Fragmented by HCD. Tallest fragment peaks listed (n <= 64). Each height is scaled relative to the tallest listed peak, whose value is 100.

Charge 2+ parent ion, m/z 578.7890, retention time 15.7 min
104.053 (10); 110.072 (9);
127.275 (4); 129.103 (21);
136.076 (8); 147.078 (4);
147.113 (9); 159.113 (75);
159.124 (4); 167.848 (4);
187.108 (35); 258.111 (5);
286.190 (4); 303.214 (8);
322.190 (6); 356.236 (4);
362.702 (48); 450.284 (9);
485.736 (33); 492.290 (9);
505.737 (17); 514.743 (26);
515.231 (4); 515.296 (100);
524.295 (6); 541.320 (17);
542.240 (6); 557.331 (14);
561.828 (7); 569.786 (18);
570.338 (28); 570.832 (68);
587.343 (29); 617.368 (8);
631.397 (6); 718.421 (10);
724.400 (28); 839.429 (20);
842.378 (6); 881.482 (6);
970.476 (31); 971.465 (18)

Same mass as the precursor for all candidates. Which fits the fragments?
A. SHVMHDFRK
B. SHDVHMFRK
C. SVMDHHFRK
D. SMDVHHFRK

C: SVMDHHFRK.

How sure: confident, 99%
Interpreted peaks: 104.053 -> M immonium; 110.072 -> H immonium; 129.103 -> y1-18; 147.113 -> y1; 159.113 -> a2; 187.108 -> b2; 286.190 -> y2-17; 303.214 -> y2; 362.702 -> y5^2+; 450.284 -> y3; 485.736 -> y7^2+; 505.737 -> b8^2+; 569.786 -> parent-18^2+; 587.343 -> y4; 724.400 -> y5; 839.429 -> y6; 970.476 -> y7